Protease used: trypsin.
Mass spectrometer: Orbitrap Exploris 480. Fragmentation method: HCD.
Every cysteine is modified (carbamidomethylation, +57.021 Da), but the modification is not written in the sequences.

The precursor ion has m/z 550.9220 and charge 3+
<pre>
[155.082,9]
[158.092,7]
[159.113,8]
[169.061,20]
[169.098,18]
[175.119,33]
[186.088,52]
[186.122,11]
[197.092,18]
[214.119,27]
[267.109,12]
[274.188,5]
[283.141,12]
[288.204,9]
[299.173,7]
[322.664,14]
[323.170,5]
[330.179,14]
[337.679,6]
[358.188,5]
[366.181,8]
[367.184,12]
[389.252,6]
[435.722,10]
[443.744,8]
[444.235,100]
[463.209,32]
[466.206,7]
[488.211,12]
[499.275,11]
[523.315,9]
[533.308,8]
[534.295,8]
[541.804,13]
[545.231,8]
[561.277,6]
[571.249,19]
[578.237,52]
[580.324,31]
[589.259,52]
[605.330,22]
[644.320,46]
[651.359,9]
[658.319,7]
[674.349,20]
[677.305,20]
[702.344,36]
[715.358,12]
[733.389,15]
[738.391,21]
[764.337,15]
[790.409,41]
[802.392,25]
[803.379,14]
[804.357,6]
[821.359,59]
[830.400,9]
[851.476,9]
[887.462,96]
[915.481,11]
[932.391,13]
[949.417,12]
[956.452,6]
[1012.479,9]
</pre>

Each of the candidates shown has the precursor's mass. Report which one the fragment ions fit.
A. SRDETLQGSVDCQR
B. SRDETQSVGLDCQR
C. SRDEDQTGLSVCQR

Candidate A, SRDETLQGSVDCQR.

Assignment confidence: very high, 99%
Fragment ions: 175.119 [y1], 463.209 [y3], 578.237 [y4], 677.305 [y5], 764.337 [y6], 821.359 [y7], 949.417 [y8], 488.211 [b4], 589.259 [b5], 702.344 [b6], 830.400 [b7], 158.092 [y1-NH3], 932.391 [y8-NH3], 466.206 [y8-H2O^2+], 571.249 [b5-H2O], 956.452 [b9-H2O], 674.349 [a6], 299.173 [int LQG]